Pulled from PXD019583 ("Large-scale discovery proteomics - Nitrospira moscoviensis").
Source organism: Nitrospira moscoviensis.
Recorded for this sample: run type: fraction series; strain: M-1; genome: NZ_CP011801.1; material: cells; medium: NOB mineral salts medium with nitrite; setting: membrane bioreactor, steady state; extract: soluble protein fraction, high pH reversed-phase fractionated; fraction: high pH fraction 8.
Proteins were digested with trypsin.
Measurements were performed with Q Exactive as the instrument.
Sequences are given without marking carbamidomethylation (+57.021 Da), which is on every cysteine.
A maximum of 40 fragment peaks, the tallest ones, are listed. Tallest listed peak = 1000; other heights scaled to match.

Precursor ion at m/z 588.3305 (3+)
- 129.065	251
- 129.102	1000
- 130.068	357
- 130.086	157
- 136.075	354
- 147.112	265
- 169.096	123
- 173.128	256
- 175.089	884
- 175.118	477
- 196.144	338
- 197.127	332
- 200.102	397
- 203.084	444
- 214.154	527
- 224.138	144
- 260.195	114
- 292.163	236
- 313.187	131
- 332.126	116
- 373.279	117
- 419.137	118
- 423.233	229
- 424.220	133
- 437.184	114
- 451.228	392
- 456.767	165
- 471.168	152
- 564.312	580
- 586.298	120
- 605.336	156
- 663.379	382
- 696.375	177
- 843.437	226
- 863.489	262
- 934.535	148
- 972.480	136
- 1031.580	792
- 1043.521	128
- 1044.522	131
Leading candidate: QIAQYKPASLVLFER
Probability: 0.99
Other possibilities: n/a
Chemical formula: C82H131N21O22
Precursor error: -4.6 ppm
Bond coverage: 8 of 14
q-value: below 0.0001
Annotation: 136.075 Imm-Y | 169.096 internal PA | 175.118 y1 | 200.102 internal AQ | 214.154 a2 | 224.138 b2-H2O | 292.163 internal YK | 313.187 b3 | 423.233 b4-H2O | 424.220 b4-NH3 | 451.228 y3 | 564.312 y4 | 586.298 b5-H2O | 663.379 y5 | 863.489 y7 | 934.535 y8 | 1031.580 y9
Probably co-isolated: MAEFCYLIK, 2+, precursor 587.78. Ions: 147.112 y1 | 203.084 b2 | 260.195 y2 | 332.126 b3 | 373.279 y3 | 696.375 y5 | 843.437 y6 | 972.480 y7 | 1043.521 y8